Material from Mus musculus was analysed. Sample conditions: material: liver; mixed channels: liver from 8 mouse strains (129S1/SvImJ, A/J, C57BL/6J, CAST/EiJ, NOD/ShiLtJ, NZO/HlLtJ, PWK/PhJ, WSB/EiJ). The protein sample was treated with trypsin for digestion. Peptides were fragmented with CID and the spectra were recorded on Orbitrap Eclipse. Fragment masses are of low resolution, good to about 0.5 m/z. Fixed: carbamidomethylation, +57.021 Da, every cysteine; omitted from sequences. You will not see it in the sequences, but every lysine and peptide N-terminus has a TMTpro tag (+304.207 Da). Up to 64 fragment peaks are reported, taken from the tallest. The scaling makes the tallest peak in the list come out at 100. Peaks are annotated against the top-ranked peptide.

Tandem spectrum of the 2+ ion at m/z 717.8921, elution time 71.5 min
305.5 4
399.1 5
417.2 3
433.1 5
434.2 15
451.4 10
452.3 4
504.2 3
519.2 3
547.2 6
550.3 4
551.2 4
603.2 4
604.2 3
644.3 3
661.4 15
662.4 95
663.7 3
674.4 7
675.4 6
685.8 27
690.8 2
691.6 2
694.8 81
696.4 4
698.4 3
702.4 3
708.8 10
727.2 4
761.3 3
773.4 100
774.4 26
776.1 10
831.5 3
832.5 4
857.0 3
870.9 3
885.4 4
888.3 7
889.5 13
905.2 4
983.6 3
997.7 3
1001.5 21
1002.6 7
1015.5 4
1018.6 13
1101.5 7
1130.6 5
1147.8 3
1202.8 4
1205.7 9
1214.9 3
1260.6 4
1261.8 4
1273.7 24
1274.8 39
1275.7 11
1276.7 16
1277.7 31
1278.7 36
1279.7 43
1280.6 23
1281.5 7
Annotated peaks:
  417.2 y3
  773.4 y7
  1001.5 y9
  434.2 b1
  547.2 b2
  662.4 b3
  889.5 b6
  1018.6 b7
  1260.6 b9
  399.1 y3-H2O
  698.4 y6-H2O
  983.6 y9-H2O
  644.3 b3-H2O
  708.8 parent-H2O(2+)
  774.4 y7 iso1
  1002.6 y9 iso1
  1261.8 b9 iso1
Rank 1: EIDGGLET[Formyl]LR [0.90]
Chemical formula: C55[13C]7H104N14[15N]2O22
Error: +0.7 ppm
Cleavages seen: 6 of 9
Residues the ladder does not order: G4-L6, T8-L9